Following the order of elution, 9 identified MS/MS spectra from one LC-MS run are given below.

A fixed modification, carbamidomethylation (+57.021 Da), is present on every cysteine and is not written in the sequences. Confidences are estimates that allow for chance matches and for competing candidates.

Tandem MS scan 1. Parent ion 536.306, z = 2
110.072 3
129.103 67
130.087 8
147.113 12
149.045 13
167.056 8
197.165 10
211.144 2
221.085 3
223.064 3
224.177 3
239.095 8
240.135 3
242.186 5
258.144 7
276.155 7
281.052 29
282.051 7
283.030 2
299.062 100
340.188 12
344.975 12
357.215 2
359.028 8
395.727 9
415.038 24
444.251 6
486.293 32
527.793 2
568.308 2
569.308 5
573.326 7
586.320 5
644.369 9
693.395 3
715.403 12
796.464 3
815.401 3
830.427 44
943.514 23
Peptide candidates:
- KIDAASPLEK | almost certain, 99%
Observed mass: 1070.597 Da
Fragment annotation:
y1-H2O 129.103
y1-NH3 130.087
y1 147.113
b2-H2O 224.177
b2 242.186
y2-H2O 258.144
y2 276.155
b3-NH3 340.188
b3 357.215
y4 486.293
prec-NH3^2+ 527.793
b6-H2O 568.308
y5 573.326
b6 586.320
y6 644.369
y7 715.403
b8 796.464
y8 830.427
y9 943.514

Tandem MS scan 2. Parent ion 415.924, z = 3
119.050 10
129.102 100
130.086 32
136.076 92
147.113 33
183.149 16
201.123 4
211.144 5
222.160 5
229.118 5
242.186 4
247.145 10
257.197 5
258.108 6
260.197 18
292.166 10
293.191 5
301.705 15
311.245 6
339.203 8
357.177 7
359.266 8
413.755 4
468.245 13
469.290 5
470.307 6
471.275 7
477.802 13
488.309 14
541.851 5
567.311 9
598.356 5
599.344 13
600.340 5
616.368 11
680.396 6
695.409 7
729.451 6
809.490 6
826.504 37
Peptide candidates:
- YKKPIQEVLK | almost certain, 99%
Observed mass: 1244.750 Da
Fragment annotation:
y1-H2O 129.102
y1-NH3 130.086
imm(Y) 136.076
y1 147.113
internal-PI-CO 183.149
internal-EV-CO 201.123
internal-PI 211.144
internal-EV 229.118
y2-H2O 242.186
internal-KK 257.197
internal-QE 258.108
y2 260.197
b2 292.166
internal-PIQ 339.203
internal-QEV 357.177
y3 359.266
y7^2+ 413.755
internal-PIQE 468.245
y8-NH3^2+ 469.290
y8^2+ 477.802
y4 488.309
y9^2+ 541.851
internal-PIQEV 567.311
y5-H2O 598.356
y5-NH3 599.344
y5 616.368
internal-PIQEVL 680.396
y6 729.451
y7 826.504

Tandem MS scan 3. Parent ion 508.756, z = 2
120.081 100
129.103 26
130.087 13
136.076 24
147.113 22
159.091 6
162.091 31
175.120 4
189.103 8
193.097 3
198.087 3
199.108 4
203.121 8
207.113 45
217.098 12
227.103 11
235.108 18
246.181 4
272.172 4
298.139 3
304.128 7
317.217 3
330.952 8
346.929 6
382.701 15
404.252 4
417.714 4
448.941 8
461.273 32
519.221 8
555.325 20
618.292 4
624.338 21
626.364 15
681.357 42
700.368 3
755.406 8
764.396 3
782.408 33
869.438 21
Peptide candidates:
- FSTGYGSAVK | almost certain, 99%
Observed mass: 1015.497 Da
Fragment annotation:
imm(F) 120.081
y1-H2O 129.103
y1-NH3 130.087
imm(Y) 136.076
y1 147.113
a2 207.113
b2-H2O 217.098
b2 235.108
y2 246.181
y3 317.217
y8-H2O^2+ 382.701
y4 404.252
y5 461.273
y6 624.338
y7 681.357
y8-H2O 764.396
y8 782.408
y9 869.438

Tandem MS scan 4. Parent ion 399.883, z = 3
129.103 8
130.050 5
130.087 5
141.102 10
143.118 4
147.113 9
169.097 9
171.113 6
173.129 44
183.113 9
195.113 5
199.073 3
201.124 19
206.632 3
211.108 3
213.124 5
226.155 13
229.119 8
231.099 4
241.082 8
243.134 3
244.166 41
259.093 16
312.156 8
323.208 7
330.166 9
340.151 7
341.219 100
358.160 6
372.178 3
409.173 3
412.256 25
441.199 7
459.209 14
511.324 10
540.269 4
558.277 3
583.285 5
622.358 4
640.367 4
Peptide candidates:
- SIEEVEVAPPK | almost certain, 99%
Observed mass: 1196.627 Da
Fragment annotation:
y1-H2O 129.103
y1-NH3 130.087
internal-AP-CO 141.102
y1 147.113
internal-AP 169.097
y3^2+ 171.113
a2 173.129
b2-H2O 183.113
internal-PP 195.113
b2 201.124
y4^2+ 206.632
internal-EV-H2O 211.108
y2-H2O 226.155
internal-EV 229.119
internal-EE-CO 231.099
internal-EE-H2O 241.082
internal-IE 243.134
y2 244.166
internal-EE 259.093
b3-H2O 312.156
y3-H2O 323.208
b3 330.166
internal-EEV-H2O 340.151
y3 341.219
internal-EEV 358.160
internal-IEE 372.178
y4 412.256
b4-H2O 441.199
b4 459.209
y5 511.324
b5-H2O 540.269
b5 558.277
y6-H2O 622.358
y6 640.367

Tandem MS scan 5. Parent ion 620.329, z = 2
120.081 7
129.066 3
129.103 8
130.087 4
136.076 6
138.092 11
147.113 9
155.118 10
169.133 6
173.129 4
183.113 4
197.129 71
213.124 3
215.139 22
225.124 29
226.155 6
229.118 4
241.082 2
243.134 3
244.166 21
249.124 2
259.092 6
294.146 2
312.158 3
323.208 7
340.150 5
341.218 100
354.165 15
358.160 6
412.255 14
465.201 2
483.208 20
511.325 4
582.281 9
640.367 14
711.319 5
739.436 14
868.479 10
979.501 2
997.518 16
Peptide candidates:
- [+42.0106]-SIEEVEVAPPK | almost certain, 99%
Observed mass: 1238.643 Da
Fragment annotation:
y1-H2O 129.103
y1-NH3 130.087
y1 147.113
a2 215.139
b2-H2O 225.124
y2-H2O 226.155
internal-EV 229.118
internal-EE-H2O 241.082
b2 243.134
y2 244.166
internal-EE 259.092
y3-H2O 323.208
internal-EEV-H2O 340.150
y3 341.218
b3-H2O 354.165
internal-EEV 358.160
y4 412.255
b4-H2O 483.208
y5 511.325
b5-H2O 582.281
y6 640.367
b6-H2O 711.319
y7 739.436
y8 868.479
y9 997.518

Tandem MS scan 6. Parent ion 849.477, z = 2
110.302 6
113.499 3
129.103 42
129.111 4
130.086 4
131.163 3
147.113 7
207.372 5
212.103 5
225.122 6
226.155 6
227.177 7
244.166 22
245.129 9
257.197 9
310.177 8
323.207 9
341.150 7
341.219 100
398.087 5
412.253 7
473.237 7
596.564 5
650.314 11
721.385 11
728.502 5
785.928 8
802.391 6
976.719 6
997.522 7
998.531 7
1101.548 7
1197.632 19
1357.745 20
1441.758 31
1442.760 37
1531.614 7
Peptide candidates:
- KKPFSIEEVEVAPPK | almost certain, 99%
Observed mass: 1696.939 Da
Fragment annotation:
y1-H2O 129.103
y1-NH3 130.086
y1 147.113
y2-H2O 226.155
y2 244.166
internal-PF 245.129
b2 257.197
y3-H2O 323.207
y3 341.219
y4 412.253
y13^2+ 721.385
y9 997.522
y9 isotope 998.531
y11 1197.632
b12 1357.745
y13 1441.758
y13 isotope 1442.760

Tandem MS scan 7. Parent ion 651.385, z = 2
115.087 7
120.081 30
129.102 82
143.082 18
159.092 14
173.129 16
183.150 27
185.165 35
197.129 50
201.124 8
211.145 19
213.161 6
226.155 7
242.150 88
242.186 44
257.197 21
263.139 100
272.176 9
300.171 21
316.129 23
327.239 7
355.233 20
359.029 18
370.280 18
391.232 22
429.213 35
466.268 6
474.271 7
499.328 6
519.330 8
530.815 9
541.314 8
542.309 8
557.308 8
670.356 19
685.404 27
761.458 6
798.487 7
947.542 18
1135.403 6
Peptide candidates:
- AAVLWELKKPF | almost certain, 99%
Observed mass: 1300.755 Da
Fragment annotation:
a2 115.087
imm(F) 120.081
b2 143.082
imm(W) 159.092
internal-VL-CO 185.165
internal-VL 213.161
internal-KP 226.155
b3 242.150
internal-LK 242.186
internal-KK 257.197
y2 263.139
internal-LW-CO 272.176
internal-LW 300.171
internal-WE 316.129
a4 327.239
b4 355.233
internal-LKK 370.280
y3 391.232
internal-LWE 429.213
y7^2+ 474.271
internal-ELKK 499.328
y4 519.330
y8^2+ 530.815
b5 541.314
internal-WELK 557.308
b6 670.356
y6 761.458
y7 947.542

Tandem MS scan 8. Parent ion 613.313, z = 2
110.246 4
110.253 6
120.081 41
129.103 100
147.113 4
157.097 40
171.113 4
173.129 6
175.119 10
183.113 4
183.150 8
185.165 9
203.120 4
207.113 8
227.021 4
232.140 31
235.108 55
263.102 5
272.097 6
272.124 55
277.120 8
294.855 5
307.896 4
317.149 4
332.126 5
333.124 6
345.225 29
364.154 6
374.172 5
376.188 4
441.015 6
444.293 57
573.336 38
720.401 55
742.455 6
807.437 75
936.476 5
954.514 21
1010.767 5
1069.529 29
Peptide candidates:
- GVDFSFEVIGR | almost certain, 99%
Observed mass: 1224.611 Da
Fragment annotation:
imm(F) 120.081
a2 129.103
b2 157.097
internal-IG 171.113
y1 175.119
internal-FS-CO 207.113
y2 232.140
internal-FS 235.108
internal-DF 263.102
b3 272.124
internal-FE 277.120
y3 345.225
internal-FEV 376.188
y4 444.293
y5 573.336
y6 720.401
y7 807.437
y9 1069.529

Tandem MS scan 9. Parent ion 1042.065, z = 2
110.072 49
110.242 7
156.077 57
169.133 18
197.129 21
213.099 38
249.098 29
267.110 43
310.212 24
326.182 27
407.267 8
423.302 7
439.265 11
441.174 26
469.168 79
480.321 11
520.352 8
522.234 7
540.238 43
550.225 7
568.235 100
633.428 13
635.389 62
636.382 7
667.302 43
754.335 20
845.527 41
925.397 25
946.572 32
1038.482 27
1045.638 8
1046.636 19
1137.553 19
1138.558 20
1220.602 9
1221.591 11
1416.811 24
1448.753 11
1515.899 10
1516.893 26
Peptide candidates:
- TDDHVVSGNLVTPLPVILGH | almost certain, 99%
Observed mass: 2082.115 Da
Fragment annotation:
imm(H) 110.072
y1 156.077
internal-PV-CO 169.133
internal-PV 197.129
y2 213.099
internal-LPV 310.212
y3 326.182
internal-PLPV 407.267
y4 439.265
a4 441.174
b4 469.168
internal-PVILG 480.321
internal-PLPVI 520.352
a5 540.238
b5-H2O 550.225
b5 568.235
y6 635.389
b6 667.302
b7 754.335
y8 845.527
b9 925.397
y9 946.572
b10 1038.482
y10 1045.638
b11 1137.553
b11 isotope 1138.558
b12-H2O 1220.602
y14 1416.811
b14 1448.753
y15 1515.899

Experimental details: The sample analysed here came from Homo sapiens. The data were collected using HCD fragmentation.